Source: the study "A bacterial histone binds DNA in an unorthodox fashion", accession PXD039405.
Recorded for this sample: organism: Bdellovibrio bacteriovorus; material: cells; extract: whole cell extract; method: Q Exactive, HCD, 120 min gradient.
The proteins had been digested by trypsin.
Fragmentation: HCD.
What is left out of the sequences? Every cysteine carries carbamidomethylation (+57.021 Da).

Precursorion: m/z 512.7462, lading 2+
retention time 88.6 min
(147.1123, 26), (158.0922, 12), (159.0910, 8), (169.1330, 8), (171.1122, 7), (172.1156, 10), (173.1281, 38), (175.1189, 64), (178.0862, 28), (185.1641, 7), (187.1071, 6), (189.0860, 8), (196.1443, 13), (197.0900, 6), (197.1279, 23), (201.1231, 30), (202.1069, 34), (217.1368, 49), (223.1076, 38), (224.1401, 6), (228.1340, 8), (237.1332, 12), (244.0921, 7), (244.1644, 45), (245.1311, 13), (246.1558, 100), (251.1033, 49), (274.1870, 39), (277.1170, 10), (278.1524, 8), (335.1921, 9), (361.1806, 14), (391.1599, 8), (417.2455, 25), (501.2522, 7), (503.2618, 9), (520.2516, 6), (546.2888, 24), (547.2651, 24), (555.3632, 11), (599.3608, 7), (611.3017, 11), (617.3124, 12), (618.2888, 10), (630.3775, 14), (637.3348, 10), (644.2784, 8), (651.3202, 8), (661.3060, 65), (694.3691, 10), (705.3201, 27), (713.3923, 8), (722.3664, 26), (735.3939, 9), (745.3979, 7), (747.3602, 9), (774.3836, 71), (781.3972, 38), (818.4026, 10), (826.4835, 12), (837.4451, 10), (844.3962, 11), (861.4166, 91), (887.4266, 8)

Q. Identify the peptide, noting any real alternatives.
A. YSLNWDAR
Match probability: 0.99
Could also be: none

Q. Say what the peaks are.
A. 158.0922 [y1-NH3], 159.0910 [Imm-W], 173.1281 [internal SL-CO], 175.1189 [y1], 201.1231 [internal SL], 223.1076 [a2], 228.1340 [internal LN], 246.1558 [y2], 251.1033 [b2], 361.1806 [y3], 547.2651 [y4], 644.2784 [y5-NH3], 661.3060 [y5], 774.3836 [y6], 844.3962 [y7-NH3], 861.4166 [y7]

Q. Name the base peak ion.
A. The peak at m/z 246.1558 is the ion y2, which here means the last 2 residues (AR), charge 1+.